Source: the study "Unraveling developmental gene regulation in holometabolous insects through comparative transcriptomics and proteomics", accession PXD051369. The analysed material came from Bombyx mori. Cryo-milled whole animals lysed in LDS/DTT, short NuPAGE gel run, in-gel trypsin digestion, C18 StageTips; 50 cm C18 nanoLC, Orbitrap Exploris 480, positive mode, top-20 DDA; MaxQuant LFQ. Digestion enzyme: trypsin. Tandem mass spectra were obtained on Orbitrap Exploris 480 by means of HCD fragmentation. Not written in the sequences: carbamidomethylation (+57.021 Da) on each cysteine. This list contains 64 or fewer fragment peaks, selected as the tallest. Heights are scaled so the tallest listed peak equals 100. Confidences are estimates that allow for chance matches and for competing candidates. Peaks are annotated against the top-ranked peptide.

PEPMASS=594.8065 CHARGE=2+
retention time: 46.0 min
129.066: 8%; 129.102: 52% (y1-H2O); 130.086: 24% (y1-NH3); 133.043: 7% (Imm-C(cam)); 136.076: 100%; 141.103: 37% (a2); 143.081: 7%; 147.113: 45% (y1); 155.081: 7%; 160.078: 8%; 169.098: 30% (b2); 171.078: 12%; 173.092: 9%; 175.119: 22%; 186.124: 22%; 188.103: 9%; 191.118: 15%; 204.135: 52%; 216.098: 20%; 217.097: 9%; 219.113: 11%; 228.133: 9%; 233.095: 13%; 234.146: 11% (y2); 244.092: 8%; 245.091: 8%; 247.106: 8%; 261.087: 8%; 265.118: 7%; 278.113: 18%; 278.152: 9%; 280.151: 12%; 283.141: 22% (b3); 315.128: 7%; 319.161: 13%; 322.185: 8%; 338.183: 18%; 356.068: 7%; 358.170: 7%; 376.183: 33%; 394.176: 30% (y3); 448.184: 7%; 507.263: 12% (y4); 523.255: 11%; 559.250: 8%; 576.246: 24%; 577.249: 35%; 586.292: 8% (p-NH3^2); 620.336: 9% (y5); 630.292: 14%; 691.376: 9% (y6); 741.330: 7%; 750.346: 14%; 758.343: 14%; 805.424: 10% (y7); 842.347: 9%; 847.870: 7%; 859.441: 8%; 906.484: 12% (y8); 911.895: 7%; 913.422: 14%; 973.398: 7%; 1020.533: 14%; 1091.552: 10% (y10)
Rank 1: PANTNALICSK (almost certain, 99%)
Monoisotopic mass: 1187.5969 Da
Bonds covered: 10 of 10
Precursor neutral mass: 1187.598 Da
Cleavage: one end was not made by the enzyme
Order not fixed by the main ion series: none